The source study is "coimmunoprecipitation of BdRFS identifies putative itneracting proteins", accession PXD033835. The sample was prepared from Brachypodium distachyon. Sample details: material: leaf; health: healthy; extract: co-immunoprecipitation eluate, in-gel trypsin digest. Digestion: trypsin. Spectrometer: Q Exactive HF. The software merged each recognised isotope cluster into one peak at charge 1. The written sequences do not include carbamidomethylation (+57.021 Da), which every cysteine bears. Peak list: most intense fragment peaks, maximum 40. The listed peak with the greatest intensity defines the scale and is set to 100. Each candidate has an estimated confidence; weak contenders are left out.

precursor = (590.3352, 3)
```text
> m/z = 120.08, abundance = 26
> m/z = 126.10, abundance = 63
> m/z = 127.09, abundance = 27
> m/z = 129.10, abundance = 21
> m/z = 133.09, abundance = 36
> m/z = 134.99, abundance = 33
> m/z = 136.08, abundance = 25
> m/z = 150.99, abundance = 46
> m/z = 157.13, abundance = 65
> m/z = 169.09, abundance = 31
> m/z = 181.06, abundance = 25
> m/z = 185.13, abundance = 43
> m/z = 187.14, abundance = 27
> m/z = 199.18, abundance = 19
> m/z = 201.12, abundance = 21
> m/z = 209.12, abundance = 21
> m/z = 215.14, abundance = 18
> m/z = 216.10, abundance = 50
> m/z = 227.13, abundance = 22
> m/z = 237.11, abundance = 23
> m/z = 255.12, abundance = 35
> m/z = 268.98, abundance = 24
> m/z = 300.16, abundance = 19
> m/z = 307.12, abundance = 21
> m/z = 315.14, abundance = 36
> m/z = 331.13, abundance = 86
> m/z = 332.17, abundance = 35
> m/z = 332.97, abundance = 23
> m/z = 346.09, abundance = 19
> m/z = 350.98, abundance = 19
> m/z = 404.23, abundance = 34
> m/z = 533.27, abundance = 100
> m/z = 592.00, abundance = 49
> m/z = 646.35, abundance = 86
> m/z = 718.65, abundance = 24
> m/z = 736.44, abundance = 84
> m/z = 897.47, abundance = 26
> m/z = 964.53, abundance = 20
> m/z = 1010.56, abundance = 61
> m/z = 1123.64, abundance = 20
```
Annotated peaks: [(157.13, "a(2)"), (185.13, "b(2)"), (300.16, "b(3)"), (404.23, "y(4)"), (533.27, "y(5)"), (646.35, "y(6)"), (897.47, "b(9)"), (1010.56, "b(10)"), (1123.64, "b(11)")]
Best hit: LADAGVRDVLILEATGR, fairly confident
Modified residues: none | Molecular formula: C76H133N23O25 | Calculated monoisotopic mass: 1767.9843 Da | Precursor error: -0.3 ppm | Intensity explained: 31% | Backbone bonds with an ion: 7 of 16 | Source protein: Amine oxidase domain-containing protein (BRADI_3g20677v3, A0A0Q3I6A4) | Residues: 47-63 | Protein's organism: Brachypodium distachyon | Neutral mass: 1767.984 Da | Stretches of unproven order: L1-A2, A4-V9, A14-R17